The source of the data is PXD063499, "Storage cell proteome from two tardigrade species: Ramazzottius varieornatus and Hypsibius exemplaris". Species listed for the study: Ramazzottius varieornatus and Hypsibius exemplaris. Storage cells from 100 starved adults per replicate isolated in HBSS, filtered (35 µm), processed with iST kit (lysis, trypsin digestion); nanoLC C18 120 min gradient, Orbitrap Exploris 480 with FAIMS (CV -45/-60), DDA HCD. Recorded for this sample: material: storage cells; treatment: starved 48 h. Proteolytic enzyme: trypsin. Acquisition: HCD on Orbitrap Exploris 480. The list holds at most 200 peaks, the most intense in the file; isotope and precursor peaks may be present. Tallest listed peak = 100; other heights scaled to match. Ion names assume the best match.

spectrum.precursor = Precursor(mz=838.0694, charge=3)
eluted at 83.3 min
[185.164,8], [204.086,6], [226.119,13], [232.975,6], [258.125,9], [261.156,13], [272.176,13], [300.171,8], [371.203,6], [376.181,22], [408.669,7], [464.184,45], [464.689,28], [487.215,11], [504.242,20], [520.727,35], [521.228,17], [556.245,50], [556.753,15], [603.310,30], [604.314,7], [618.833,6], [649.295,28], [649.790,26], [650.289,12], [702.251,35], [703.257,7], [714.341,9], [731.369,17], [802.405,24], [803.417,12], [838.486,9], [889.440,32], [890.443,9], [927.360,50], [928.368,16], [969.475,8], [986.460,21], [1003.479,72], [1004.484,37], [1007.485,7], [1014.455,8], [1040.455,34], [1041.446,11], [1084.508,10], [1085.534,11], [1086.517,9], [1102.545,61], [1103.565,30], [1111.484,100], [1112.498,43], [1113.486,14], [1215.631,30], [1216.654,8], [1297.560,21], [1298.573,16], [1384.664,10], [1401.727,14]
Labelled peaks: 1111.484: b(10); 1003.479: y(10); 1102.545: y(11); 556.245: b(10)^2; 927.360: b(8); 464.184: b(8)^2; 1004.484: y(10)+i; 520.727: b(9)^2; 702.251: b(6); 1040.455: b(9); 889.440: y(9); 1215.631: y(12); 603.310: y(6); 464.689: b(8)^2+i; 802.405: y(8); 376.181: y(4); 1297.560: b(11); 986.460: y(10)-17; 504.242: y(5); 731.369: y(7); 521.228: b(9)^2+i; 1298.573: b(11)+i; 928.368: b(8)+i; 272.176: internal-WL-28; 261.156: y(3); 226.119: internal-PQ; 487.215: y(5)-17; 890.443: y(9)+i; 258.125: internal-AW; 714.341: y(7)-17; 300.171: internal-WL; 604.314: y(6)+i; 703.257: b(6)+i
Likeliest peptide: C(+57.02)TSHSEPQIAWLVNSAQVQDGGK, high, 99%
Modifications: carbamidomethylation on C1
Molecular formula: C106H166N32O37S
Theoretical neutral mass: 2511.1812 Da
Precursor error: +2.0 ppm
Bonds covered: 14 of 22
From protein: Immunoglobulin I-set domain-containing protein (RvY_17945, A0A1D1W412)
Position in protein: 31-53
Protein's organism: Ramazzottius varieornatus
Precursor neutral mass: 2511.186 Da